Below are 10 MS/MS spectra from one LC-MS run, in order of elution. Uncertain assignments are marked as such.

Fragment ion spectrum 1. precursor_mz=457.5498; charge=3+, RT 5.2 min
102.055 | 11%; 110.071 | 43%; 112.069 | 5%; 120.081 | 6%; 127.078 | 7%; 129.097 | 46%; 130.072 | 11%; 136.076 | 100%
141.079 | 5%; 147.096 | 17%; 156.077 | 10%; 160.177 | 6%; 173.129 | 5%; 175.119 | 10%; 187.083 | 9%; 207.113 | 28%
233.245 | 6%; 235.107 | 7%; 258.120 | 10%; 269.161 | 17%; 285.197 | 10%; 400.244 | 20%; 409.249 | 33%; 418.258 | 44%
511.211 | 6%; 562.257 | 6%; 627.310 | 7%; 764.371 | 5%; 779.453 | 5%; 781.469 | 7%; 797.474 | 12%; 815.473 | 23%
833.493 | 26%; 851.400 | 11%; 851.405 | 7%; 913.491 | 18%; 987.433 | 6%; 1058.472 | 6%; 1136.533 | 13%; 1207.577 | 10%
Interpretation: YAGEVSHDDKHI
Confidence in the match: 90%
Modifications: none
Molecular formula: C59H87N17O21
Share of listed intensity explained: 40%
Peaks accounted for:
- Imm-E, 102.055
- Imm-H, 110.071
- Imm-Y, 136.076
- a2, 207.113
- b2, 235.107
- y2, 269.161
- y5, 627.310
- y6, 764.371
- y7, 851.400
- y10, 1136.533
- y11, 1207.577

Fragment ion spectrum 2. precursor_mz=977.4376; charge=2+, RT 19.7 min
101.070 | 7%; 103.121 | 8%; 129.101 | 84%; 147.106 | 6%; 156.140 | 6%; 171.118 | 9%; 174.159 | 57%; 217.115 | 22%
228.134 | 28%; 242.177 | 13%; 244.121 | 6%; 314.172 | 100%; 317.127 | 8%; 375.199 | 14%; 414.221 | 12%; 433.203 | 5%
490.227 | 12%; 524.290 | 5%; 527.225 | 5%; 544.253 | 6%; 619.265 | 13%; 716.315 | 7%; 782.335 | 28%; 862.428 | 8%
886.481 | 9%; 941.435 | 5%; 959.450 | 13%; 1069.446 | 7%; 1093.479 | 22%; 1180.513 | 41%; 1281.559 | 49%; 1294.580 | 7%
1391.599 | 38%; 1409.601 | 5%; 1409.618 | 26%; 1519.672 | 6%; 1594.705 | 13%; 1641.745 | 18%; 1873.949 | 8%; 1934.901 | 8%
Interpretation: LNMGQQTSDPVYEDAER at M+1
Confidence in the match: 99%
Modifications: none
Molecular formula: C80H125N23O32S
Share of listed intensity explained: 42%
Peaks accounted for:
- Imm-Q, 101.070
- b2, 228.134
- int MGQ, 317.127
- y3, 375.199
- y4, 490.227
- b5-NH3, 527.225
- b5, 544.253
- y5, 619.265
- y6, 782.335
- y9, 1093.479
- y10, 1180.513
- y11, 1281.559
- y12-H2O, 1391.599
- y12, 1409.618
- y13-H2O, 1519.672
- y14, 1594.705

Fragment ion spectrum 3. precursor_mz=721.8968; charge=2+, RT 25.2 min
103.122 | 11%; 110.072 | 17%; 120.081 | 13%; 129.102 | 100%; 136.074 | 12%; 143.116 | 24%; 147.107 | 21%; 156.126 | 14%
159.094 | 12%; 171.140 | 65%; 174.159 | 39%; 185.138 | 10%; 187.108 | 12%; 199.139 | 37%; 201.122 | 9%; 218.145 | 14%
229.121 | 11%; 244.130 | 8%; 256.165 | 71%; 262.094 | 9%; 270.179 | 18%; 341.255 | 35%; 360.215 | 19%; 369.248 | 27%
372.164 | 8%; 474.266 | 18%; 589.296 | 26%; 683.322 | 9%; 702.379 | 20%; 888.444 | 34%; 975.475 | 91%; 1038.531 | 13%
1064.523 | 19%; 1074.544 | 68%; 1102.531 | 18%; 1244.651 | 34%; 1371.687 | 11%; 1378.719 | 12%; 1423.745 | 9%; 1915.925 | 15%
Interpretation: VVGIVSGELN[Deamidated]NAAAK
Confidence in the match: 95%
Modifications: deamidation on N10
Molecular formula: C62H107N17O22
Share of listed intensity explained: 53%
Peaks accounted for:
- y1-H2O, 129.102
- y2-NH3, 201.122
- int VSG, 244.130
- b3, 256.165
- a4, 341.255
- b4, 369.248
- y5, 474.266
- y6, 589.296
- y7, 702.379
- y9, 888.444
- y10, 975.475
- y11, 1074.544
- y13, 1244.651

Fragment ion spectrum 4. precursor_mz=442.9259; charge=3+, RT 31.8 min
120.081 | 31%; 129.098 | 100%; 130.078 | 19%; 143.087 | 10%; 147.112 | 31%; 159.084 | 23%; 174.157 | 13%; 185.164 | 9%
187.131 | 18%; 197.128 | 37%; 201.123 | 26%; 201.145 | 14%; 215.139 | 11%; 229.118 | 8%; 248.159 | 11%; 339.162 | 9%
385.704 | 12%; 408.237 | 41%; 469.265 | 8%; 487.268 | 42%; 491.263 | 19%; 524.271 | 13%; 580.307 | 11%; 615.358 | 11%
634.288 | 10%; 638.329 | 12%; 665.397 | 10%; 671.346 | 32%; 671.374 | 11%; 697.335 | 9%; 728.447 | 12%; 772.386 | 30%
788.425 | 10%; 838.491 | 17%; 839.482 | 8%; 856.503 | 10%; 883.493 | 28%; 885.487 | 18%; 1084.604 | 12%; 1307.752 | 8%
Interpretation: QIDIQLKPGWK at M+1
Confidence in the match: 99%
Modifications: none
Molecular formula: C62H100N16O16
Share of listed intensity explained: 19%
Peaks accounted for:
- y1, 147.112
- b3-H2O, 339.162
- y4, 487.268
- b5-H2O, 580.307
- y5, 615.358
- y6, 728.447
- b7, 839.482
- y7, 856.503
- y9, 1084.604

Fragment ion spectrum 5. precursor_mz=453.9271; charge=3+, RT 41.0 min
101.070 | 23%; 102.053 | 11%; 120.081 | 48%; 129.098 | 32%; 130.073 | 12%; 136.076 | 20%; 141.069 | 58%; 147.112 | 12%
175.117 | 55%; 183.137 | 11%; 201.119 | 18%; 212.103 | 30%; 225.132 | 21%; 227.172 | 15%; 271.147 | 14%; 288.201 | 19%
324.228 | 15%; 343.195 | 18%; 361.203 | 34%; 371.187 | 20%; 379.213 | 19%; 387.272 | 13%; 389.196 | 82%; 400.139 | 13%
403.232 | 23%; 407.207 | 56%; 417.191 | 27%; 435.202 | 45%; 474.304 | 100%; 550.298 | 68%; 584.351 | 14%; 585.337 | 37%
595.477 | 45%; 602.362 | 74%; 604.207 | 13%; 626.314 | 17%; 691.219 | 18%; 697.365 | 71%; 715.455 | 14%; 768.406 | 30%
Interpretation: IINSSEIQSVLR at M+1
Confidence in the match: 99%
Modifications: none
Molecular formula: C58H103N17O20
Share of listed intensity explained: 30%
Peaks accounted for:
- Imm-Q, 101.070
- y1, 175.117
- b2, 227.172
- y2, 288.201
- y3, 387.272
- y4, 474.304
- y5-H2O, 584.351
- y5-NH3, 585.337
- y5, 602.362
- b6-H2O, 626.314
- y6, 715.455

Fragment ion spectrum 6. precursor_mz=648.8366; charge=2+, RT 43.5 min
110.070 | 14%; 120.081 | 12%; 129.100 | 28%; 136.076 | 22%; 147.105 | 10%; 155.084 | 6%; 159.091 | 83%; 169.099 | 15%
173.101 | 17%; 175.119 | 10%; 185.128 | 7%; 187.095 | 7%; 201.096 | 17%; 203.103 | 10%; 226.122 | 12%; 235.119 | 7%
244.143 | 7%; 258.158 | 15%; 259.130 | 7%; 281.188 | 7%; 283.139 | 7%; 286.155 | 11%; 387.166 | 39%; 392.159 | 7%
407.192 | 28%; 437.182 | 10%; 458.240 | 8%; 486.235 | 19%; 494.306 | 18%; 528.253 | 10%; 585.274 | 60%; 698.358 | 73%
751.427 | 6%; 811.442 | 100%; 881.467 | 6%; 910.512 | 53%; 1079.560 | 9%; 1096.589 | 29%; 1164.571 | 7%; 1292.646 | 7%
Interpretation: AEWVILGHSER
Confidence in the match: 99%
Modifications: none
Molecular formula: C58H89N17O17
Share of listed intensity explained: 65%
Peaks accounted for:
- Imm-H, 110.070
- Imm-W, 159.091
- y1, 175.119
- int WV-CO, 258.158
- int WV, 286.155
- b3, 387.166
- a4, 458.240
- b4, 486.235
- y4, 528.253
- y5, 585.274
- y6, 698.358
- y7, 811.442
- y8, 910.512
- y9-NH3, 1079.560
- y9, 1096.589

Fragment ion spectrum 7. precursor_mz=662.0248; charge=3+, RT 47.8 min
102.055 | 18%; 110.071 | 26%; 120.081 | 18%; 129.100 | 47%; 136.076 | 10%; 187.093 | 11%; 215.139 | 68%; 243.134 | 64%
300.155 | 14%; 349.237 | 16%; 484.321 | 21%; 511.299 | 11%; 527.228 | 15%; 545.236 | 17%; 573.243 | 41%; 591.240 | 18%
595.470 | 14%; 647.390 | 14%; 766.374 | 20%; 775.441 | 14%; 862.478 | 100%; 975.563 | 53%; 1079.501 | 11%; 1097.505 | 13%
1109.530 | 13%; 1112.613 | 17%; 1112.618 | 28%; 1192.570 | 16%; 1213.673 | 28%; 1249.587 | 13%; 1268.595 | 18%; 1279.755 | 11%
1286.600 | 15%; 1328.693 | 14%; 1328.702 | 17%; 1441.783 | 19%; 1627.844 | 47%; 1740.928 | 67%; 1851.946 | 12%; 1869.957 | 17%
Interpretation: IELGEIDTHISQYPLVR at M+1
Confidence in the match: 99%
Modifications: none
Molecular formula: C89H143N23O28
Share of listed intensity explained: 63%
Peaks accounted for:
- Imm-E, 102.055
- Imm-H, 110.071
- Imm-Y, 136.076
- a2, 215.139
- b2, 243.134
- int ELG, 300.155
- y4, 484.321
- y5, 647.390
- y6, 775.441
- y7, 862.478
- y8, 975.563
- y9, 1112.618
- y10, 1213.673
- y11, 1328.693
- y12, 1441.783
- y14, 1627.844
- y15, 1740.928
- y16-H2O, 1851.946
- y16, 1869.957

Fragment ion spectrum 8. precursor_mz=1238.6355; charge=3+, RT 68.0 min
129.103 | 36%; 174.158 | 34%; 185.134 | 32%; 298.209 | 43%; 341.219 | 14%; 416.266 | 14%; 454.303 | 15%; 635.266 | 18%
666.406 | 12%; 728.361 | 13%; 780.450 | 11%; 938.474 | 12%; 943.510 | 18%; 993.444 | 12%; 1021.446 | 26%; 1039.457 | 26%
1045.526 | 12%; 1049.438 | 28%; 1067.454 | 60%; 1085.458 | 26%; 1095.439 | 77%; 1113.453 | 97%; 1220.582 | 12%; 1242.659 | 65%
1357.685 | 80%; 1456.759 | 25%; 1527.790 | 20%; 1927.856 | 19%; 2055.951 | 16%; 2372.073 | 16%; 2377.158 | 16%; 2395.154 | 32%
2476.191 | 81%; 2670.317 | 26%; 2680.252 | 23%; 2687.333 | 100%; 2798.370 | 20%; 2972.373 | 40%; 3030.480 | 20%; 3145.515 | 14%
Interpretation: LAIVGLDSGAQPITSEDGNFSLAVN[Deamidated]GEIYNHIQLR at M+1
Confidence in the match: 90%
Modifications: deamidation on N25
Molecular formula: C163H258N44O55
Share of listed intensity explained: 32%
Peaks accounted for:
- b3, 298.209
- int AIVG, 341.219
- y3, 416.266
- b5, 454.303
- y5, 666.406
- y6, 780.450
- y7, 943.510
- y10, 1242.659
- y11, 1357.685
- y12, 1456.759
- y13, 1527.790
- y21, 2377.158
- y24-H2O, 2670.317
- y25-H2O, 2798.370
- b30-NH3, 3030.480

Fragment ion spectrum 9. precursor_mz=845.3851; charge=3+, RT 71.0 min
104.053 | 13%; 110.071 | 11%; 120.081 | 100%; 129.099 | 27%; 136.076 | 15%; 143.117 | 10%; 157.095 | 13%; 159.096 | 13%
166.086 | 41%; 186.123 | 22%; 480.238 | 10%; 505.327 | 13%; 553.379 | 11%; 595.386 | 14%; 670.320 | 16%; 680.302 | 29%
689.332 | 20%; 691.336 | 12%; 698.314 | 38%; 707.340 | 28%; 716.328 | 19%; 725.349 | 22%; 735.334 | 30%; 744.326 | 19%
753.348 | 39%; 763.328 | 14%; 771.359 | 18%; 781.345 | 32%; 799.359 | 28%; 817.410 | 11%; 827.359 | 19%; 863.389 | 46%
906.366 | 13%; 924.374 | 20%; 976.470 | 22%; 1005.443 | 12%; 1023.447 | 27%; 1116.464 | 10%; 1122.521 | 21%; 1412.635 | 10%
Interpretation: GVMGYTEDAVVSSDFLGDTHSSIF
Confidence in the match: 90%
Modifications: none
Molecular formula: C111H164N26O40S
Share of listed intensity explained: 42%
Peaks accounted for:
- Imm-M, 104.053
- Imm-H, 110.071
- Imm-F, 120.081
- Imm-Y, 136.076
- b2, 157.095
- y1, 166.086
- y6, 691.336
- y8, 863.389
- b9-H2O, 906.366
- b9, 924.374
- y9, 976.470
- b10-H2O, 1005.443
- b10, 1023.447
- b11, 1122.521
- y13, 1412.635

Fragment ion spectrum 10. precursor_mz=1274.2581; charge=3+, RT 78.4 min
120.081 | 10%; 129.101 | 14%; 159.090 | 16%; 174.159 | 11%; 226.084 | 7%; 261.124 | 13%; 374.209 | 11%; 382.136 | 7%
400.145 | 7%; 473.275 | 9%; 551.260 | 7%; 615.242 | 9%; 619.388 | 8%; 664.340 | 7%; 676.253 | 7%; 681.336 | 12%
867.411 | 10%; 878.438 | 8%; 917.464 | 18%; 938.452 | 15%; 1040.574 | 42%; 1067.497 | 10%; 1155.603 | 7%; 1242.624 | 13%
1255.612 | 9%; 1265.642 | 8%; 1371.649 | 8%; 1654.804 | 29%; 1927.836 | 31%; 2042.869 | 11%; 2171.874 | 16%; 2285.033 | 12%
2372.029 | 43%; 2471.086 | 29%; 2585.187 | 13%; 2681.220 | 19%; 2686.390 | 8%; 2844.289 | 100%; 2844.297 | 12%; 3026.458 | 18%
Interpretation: ENSSFEVANSAEWISHFDIPEWSDPNVQNLVEK at M+3
Confidence in the match: 35%
Other contenders: ENSSFEVAN[Deamidated]SAEWISHFDIPEWSDPNVQNLVEK at M+2, probability 25%
Deamidation and a 13C precursor both add about 1 Da.
Peaks accounted for for the leading candidate:
- Imm-F, 120.081
- y1-H2O, 129.101
- Imm-W, 159.090
- b2-H2O, 226.084
- b4-H2O, 400.145
- int PEWSD, 615.242
- b6-H2O, 676.253
- y9, 1040.574
- y10, 1155.603
- y11, 1242.624
- y14, 1654.804
- b21-H2O, 2372.029

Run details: Digestion enzyme: trypsin.